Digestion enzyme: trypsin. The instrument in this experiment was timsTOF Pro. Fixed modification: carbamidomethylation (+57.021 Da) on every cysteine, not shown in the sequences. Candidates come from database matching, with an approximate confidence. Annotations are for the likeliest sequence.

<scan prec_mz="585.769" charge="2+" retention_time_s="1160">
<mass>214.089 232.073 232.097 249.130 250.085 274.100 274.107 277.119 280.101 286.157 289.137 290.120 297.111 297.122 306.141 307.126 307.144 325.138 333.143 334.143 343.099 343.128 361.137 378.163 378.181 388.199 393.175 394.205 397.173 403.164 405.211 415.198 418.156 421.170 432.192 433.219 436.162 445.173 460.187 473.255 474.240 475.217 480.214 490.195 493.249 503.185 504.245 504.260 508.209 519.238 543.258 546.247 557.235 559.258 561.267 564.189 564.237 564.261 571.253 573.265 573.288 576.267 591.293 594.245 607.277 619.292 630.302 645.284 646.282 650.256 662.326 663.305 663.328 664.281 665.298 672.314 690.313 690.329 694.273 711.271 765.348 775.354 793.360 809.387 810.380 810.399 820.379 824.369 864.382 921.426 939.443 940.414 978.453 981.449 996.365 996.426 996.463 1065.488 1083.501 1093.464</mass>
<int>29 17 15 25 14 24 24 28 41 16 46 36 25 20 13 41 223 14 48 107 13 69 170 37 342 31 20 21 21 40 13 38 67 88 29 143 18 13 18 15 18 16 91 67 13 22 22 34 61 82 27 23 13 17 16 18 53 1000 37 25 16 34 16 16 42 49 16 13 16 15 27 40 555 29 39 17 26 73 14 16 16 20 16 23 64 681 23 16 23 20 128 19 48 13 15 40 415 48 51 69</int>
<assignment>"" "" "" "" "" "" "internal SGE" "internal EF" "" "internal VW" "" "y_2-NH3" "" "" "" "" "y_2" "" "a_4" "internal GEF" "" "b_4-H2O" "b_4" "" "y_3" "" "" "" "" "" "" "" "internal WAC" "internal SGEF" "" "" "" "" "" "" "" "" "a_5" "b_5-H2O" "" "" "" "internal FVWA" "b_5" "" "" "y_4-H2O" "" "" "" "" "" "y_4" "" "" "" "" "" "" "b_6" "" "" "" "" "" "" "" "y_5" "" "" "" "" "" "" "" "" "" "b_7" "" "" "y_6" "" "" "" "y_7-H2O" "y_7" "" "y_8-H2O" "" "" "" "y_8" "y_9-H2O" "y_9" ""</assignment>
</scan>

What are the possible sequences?
SSGEFVWACK (0.99)